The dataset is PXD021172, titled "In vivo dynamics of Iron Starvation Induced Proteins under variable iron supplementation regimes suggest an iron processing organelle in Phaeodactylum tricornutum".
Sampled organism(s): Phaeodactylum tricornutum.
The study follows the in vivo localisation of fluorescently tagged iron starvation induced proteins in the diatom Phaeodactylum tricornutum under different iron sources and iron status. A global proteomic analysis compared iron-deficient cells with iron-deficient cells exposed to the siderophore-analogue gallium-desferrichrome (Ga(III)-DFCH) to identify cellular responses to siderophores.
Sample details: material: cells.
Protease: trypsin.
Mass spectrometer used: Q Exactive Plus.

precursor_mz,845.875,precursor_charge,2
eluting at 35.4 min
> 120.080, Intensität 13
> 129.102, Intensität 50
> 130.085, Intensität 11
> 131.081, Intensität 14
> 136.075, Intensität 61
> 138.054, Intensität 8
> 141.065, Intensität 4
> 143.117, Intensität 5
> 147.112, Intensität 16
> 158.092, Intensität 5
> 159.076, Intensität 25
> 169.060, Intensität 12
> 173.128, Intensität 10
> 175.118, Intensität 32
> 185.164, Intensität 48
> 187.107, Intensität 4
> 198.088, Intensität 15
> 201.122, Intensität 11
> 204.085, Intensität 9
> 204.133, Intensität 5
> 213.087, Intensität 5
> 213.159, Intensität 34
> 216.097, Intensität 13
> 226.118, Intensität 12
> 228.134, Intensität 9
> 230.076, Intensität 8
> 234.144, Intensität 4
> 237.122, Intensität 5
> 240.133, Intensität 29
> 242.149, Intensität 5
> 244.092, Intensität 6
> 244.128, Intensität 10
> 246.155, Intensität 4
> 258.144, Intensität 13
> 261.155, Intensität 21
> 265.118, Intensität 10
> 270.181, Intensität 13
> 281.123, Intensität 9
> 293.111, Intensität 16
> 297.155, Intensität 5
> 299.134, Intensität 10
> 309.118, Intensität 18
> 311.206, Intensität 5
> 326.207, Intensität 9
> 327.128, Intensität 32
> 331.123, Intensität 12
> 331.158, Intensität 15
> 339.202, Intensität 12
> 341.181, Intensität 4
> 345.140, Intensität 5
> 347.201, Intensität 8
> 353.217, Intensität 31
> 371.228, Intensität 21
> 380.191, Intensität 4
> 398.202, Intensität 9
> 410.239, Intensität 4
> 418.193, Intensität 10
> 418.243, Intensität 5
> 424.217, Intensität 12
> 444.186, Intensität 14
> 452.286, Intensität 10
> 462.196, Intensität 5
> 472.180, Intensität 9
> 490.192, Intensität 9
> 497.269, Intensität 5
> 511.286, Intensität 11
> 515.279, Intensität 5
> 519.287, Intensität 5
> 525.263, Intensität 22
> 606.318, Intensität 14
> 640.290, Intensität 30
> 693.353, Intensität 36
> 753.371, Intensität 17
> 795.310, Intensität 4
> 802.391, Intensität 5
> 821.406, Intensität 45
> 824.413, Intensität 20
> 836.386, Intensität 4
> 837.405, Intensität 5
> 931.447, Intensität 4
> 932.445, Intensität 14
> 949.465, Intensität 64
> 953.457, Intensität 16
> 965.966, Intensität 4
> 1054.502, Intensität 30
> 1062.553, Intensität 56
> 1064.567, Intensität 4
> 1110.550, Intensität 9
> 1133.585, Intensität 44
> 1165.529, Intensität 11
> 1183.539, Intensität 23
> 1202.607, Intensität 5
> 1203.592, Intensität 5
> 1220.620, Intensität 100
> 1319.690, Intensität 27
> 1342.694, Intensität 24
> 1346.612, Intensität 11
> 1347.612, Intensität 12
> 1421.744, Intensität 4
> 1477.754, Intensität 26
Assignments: 129.102 (y1-H2O), 130.085 (y1-NH3), 136.075 (Imm-Y), 147.112 (y1), 159.076 (a2), 169.060 (b2-H2O), 216.097 (a3), 244.092 (b3), 244.128 (y2-NH3), 261.155 (y2), 327.128 (b4-H2O), 345.140 (b4), 424.217 (y3), 490.192 (b5-H2O), 525.263 (y4), 640.290 (y5), 753.371 (y6), 824.413 (y7), 953.457 (y8), 1054.502 (y9), 1165.529 (y10-H2O), 1183.539 (y10), 1346.612 (y11), 1347.612 (y11 iso1)
Interpretation: EGGTYETEAIDTYNK, firm, 99%
Mods: none; Elemental formula: C72H107N17O30; Monoisotopic mass: 1689.7370 Da; Backbone bonds with an ion: 12 of 14; Protein's organism: Phaeodactylum tricornutum; Observed mass: 1689.735 Da; Stretches of unproven order: E1-G3